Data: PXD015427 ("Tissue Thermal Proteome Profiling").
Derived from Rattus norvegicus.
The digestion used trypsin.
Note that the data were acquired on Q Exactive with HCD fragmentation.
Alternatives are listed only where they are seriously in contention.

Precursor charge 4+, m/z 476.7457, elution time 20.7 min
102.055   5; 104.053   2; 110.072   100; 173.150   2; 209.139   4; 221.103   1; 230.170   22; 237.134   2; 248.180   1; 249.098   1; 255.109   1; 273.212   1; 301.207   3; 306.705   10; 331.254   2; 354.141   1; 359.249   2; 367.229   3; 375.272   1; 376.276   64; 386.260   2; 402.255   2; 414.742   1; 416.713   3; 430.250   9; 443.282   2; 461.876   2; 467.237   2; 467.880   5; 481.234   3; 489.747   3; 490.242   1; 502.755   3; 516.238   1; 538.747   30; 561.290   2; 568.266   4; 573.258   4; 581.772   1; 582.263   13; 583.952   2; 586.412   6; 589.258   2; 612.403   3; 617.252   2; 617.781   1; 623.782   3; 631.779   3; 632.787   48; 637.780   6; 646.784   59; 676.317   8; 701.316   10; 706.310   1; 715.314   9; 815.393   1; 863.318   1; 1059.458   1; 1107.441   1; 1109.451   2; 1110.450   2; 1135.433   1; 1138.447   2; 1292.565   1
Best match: [+229.1629]-AEMDREDSEHVK[+229.1629] [0.99]
Modified residues: a TMT 6/10/11-plex tag on the N-terminus and a TMT 6/10/11-plex tag on K12
Molecular formula: C73[13C]8H132N20[15N]2O28S
Explained intensity: 75%
Protein: Cadherin-1 (Cdh1, Q9R0T4)
Position in protein: 550-561
Taxon: Rattus norvegicus
Neutral mass: 1902.954 Da
Order taken from the database: none
Identified fragments: 102.055 imm E | 104.053 imm M | 110.072 imm H | 209.139 HV-CO internal | 230.170 cleaved tag | 237.134 HV internal | 273.212 a1 | 301.207 b1 | 306.705 y3²⁺ | 354.141 SEH internal | 359.249 y1-NH3 | 376.276 y1 | 402.255 a2 | 414.742 y5²⁺ | 416.713 b5²⁺ | 430.250 b2 | 481.234 b6²⁺ | 538.747 b7²⁺ | 561.290 b3 | 573.258 b8-H2O²⁺ | 582.263 b8²⁺ | 612.403 y3 | 637.780 b9-H2O²⁺ | 646.784 b9²⁺ | 676.317 b4 | 706.310 b10-H2O²⁺ | 715.314 b10²⁺ | 815.393 b5-NH3 | 1059.458 b7-NH3 | 1292.565 b9